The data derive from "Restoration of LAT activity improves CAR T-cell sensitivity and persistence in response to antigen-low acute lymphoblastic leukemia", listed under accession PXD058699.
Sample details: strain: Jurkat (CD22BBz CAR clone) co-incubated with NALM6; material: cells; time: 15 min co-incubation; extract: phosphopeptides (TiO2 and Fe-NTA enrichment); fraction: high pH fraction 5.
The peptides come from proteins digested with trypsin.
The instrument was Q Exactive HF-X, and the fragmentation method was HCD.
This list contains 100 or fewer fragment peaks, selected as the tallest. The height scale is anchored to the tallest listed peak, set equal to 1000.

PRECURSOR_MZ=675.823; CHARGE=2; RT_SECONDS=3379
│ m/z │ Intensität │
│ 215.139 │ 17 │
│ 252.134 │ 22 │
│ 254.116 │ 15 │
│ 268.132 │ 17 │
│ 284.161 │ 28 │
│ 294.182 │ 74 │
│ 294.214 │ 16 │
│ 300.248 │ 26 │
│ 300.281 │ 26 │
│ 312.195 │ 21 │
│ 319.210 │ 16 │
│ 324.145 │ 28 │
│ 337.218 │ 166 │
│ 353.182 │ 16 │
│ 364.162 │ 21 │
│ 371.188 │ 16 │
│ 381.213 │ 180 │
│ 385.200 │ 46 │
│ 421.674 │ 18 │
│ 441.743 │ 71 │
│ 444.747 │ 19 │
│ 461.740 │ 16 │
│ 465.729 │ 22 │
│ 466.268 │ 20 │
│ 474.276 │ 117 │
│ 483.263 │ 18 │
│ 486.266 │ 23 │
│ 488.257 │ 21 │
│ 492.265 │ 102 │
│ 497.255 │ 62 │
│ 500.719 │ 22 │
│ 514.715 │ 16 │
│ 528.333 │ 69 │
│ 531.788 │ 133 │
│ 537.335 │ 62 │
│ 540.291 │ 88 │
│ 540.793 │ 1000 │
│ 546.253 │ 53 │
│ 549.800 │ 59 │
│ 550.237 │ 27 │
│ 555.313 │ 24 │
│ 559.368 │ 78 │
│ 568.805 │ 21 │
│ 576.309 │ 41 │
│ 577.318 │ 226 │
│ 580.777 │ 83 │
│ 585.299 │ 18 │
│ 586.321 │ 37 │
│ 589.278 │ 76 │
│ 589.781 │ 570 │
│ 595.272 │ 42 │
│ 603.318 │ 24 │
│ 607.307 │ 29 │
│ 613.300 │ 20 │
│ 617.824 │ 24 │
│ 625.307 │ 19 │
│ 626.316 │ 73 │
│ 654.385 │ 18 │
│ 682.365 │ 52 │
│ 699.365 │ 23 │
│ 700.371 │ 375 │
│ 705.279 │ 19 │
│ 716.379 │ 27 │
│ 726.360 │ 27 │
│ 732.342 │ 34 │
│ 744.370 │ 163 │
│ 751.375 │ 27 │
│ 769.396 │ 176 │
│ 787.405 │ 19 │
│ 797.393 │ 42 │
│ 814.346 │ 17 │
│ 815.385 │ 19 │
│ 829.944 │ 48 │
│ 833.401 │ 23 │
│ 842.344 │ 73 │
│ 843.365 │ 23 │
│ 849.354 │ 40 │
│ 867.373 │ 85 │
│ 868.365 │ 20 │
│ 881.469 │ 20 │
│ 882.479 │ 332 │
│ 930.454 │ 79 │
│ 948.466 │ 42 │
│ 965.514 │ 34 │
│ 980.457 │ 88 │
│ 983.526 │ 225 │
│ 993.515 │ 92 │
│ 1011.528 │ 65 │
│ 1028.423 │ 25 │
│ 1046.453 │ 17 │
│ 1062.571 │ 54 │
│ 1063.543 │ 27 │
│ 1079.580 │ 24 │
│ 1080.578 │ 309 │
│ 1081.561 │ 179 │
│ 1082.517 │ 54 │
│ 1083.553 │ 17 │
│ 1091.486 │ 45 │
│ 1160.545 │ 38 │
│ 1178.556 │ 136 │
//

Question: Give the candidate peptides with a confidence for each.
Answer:
- TAPTLS[+79.9663]PEHWK[+4.0251] 99%

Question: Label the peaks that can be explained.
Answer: 337.218 y2; 474.276 y3; 603.318 y4; 700.371 y5; 867.373 y6; 980.457 y7; 1178.556 y9; 589.781 y9++; 625.307 y10++; 371.188 b4; 682.365 y5-H2O; 769.396 y6-H3PO4; 849.354 y6-H2O; 385.200 y6-H3PO4++; 882.479 y7-H3PO4; 441.743 y7-H3PO4++; 983.526 y8-H3PO4; 492.265 y8-H3PO4++; 1080.578 y9-H3PO4; 1160.545 y9-H2O; 540.793 y9-H3PO4++; 580.777 y9-H2O++; 576.309 y10-H3PO4++; 252.134 b3-H2O; 353.182 b4-H2O; 466.268 b5-H2O; 215.139 int TL; 294.182 int PTL-H2O; 312.195 int PTL; 324.145 int HW; 364.162 int PEH; 550.237 int PEHW

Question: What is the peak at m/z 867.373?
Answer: Ion: y6. m/z: 867.373. Corresponds to the last 6 residues (SPEHWK), charge 1+.

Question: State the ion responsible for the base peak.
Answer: m/z 540.793 is y9-H3PO4++: the last 9 residues (PTLSPEHWK), charge 2+ after loss of phosphoric acid.